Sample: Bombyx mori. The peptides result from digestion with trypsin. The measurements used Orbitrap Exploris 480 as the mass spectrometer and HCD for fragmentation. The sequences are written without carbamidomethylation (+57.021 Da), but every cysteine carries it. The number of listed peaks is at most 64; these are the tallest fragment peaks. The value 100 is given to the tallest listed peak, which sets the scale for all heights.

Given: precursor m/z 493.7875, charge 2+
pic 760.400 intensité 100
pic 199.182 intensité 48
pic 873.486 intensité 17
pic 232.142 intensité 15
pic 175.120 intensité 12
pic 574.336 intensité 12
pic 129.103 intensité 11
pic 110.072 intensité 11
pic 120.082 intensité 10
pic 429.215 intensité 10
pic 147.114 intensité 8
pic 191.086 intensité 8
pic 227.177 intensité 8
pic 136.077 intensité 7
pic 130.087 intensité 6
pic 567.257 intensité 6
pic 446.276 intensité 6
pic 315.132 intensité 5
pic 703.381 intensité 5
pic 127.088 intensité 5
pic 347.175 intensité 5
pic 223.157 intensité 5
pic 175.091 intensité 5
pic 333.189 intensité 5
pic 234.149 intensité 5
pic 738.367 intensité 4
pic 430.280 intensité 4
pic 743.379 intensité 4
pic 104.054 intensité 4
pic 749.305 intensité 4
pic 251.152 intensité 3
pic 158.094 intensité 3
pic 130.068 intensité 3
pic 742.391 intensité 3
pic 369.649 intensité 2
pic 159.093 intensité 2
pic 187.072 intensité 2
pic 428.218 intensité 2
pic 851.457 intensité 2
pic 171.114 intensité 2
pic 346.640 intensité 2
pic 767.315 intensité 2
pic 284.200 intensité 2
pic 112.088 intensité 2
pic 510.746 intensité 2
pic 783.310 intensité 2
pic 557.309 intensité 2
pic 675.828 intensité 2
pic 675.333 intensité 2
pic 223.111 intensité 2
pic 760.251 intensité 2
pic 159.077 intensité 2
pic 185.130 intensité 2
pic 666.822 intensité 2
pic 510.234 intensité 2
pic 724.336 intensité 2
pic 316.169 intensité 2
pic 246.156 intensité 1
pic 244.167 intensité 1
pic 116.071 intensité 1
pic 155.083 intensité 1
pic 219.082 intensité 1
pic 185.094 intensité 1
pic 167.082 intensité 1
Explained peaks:
ion	m/z
y_1	175.12
y_2	246.16
y_3	333.19
y_4	446.28
y_5	574.34
y_6	703.38
y_7	760.40
y_8	873.49
b_2	227.18
b_3	284.20
y_1-NH3	158.09
y_5-NH3	557.31
y_7-H2O	742.39
y_7-NH3	743.38
a_2	199.18
int. SA	159.08
int. IG	171.11
int. GE	187.07
int. GEQ	315.13
int. IGEQ	428.22
immonium R-NH3	112.09
First choice: IIGEQLSAR (99%)
Mods: none; Chemical formula: C42H75N13O14; Calculated monoisotopic mass: 985.5556 Da; Intensity explained: 58%; Observed mass: 985.560 Da